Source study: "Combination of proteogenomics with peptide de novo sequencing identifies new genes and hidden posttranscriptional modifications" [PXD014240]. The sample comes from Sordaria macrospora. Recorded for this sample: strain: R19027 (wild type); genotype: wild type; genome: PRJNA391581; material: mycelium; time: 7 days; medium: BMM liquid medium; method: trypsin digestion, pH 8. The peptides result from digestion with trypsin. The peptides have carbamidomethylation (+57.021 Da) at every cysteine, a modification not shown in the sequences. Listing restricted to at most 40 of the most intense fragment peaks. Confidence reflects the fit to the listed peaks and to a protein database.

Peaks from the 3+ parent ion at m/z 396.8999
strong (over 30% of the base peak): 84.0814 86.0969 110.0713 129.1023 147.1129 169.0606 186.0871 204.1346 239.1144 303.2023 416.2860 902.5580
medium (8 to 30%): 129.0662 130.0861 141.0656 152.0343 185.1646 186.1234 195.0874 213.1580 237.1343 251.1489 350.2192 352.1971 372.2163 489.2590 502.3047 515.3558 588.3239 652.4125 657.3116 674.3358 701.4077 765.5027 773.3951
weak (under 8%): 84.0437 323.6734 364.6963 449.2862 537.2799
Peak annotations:
y1 +K 147.1129
y2 +G 204.1346
y3 +V 303.2023
y4 +I 416.2860
y5 +V 515.3558
y6 +H 652.4125
y7 +L 765.5027
y8 +H 902.5580
y9^2 +T 502.3047
b2 +GQ 186.0871
b5 +THL 537.2799
b6 +H 674.3358
y1-H2O 129.1023
y1-NH3 130.0861
y2-H2O 186.1234
b2-NH3 169.0606
b6-NH3 657.3116
int. VI-CO 185.1646
int. VI 213.1580
int. HV 237.1343
int. TH 239.1144
int. HL 251.1489
int. LHV 350.2192
int. THL 352.1971
int. HVIV 449.2862
int. THLH 489.2590
immonium Q-NH3 84.0437
immonium K-NH3 84.0814
immonium L/I 86.0969
immonium H 110.0713
Candidate peptides:
1. GQTHLHVIVGK (confidence 99%)
Formula: C53H89N17O14
Theoretical neutral mass: 1187.6775 Da
Protein: Smr domain-containing protein (SMACR_06715, A0A8S8ZFB7)
Species: Sordaria macrospora
Stretches of unproven order: G1-Q2